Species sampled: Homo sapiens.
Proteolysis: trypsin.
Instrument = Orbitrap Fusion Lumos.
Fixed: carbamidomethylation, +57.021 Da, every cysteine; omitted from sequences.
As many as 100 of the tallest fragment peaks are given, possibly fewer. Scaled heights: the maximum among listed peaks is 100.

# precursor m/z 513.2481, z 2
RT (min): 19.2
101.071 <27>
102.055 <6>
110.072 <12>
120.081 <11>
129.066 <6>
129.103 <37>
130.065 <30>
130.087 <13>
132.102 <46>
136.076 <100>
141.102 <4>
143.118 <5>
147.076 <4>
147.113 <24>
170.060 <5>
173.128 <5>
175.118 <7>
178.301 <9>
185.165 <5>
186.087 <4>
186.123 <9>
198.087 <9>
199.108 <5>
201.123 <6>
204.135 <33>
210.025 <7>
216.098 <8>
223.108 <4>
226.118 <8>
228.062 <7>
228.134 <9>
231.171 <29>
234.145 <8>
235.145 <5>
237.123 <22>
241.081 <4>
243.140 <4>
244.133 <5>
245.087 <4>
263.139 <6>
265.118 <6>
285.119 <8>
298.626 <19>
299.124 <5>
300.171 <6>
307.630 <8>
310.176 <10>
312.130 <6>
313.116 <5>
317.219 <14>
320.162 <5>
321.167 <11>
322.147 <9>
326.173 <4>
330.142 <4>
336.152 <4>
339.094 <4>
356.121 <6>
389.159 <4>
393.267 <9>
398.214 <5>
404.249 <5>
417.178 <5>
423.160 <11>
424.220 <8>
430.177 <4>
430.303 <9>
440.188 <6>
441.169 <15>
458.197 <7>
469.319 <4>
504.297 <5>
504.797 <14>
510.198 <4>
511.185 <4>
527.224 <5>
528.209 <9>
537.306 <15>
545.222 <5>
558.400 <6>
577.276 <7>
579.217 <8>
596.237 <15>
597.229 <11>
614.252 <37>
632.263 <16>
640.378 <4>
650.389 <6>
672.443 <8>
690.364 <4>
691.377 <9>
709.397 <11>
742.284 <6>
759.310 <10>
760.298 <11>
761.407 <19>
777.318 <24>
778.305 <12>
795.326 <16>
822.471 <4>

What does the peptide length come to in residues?
The peptide has 10 residues.

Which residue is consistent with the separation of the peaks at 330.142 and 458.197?
The two peaks differ by 128.055; this matches glutamine (Q), residue mass 128.059.

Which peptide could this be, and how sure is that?
QGGSQSSYVL - almost certain

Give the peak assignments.
101.071 (a1), 132.102 (y1), 136.076 (immonium Y), 186.087 (b2), 231.171 (y2), 312.130 (b4-H2O), 313.116 (b4-NH3), 330.142 (b4), 440.188 (b5-H2O), 441.169 (b5-NH3), 458.197 (b5), 527.224 (b6-H2O), 528.209 (b6-NH3), 545.222 (b6), 614.252 (b7-H2O), 632.263 (b7), 777.318 (b8-H2O), 778.305 (b8-NH3), 795.326 (b8)

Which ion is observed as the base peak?
m/z 136.076, ion immonium Y, the immonium ion of tyrosine.

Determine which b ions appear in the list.
b2, b4, b5, b6, b7 and b8.

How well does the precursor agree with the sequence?
The expected m/z is 513.2485, making the error -0.9 ppm.